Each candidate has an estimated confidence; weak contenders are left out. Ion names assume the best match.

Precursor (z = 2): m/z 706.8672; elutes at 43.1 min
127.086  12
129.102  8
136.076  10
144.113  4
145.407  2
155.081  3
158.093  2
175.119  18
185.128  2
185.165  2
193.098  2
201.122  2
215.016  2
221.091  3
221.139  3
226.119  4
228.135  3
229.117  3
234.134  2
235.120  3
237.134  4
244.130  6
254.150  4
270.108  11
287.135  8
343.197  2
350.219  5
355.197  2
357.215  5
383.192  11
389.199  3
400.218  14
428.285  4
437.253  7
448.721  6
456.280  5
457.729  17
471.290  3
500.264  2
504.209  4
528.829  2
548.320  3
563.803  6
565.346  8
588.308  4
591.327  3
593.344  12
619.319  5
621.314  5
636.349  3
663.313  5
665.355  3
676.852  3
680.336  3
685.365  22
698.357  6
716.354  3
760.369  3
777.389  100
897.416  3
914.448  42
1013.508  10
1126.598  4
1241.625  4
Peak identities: 175.119 (y1), 437.253 (y3), 680.336 (y5), 777.389 (y6), 389.199 (y6(2+)), 914.448 (y7), 457.729 (y7(2+)), 1013.508 (y8), 1126.598 (y9), 563.803 (y9(2+)), 1241.625 (y10), 621.314 (y10(2+)), 287.135 (b2), 400.218 (b3), 636.349 (b5), 158.093 (y1-NH3), 663.313 (y5-NH3), 760.369 (y6-NH3), 897.416 (y7-NH3), 448.721 (y7-H2O(2+)), 270.108 (b2-NH3), 383.192 (b3-NH3), 619.319 (b5-NH3), 144.113 (a1), 698.357 (precursor-NH3(2+)), 201.122 (int DL-CO), 229.117 (int DL), 235.120 (int HP), 237.134 (int VH), 350.219 (int LVH), 504.209 (int PNEY), 136.076 (Imm-Y)
Possible identities: {"K(+43.01)DLVHPNEYVR": "highly likely, 85%", "(+43.01)-KDLVHPNEYVR": "less likely, 5%"}
The fragments leave the site open.
Elemental formula: C62H97N19O19
Source protein: Coatomer subunit beta (PTSG_00644, F2TX28)
Stretches of unproven order: N7-E8, Y9-V10

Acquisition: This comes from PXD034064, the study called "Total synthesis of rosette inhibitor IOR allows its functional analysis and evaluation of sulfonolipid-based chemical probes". Protease for the digest: trypsin.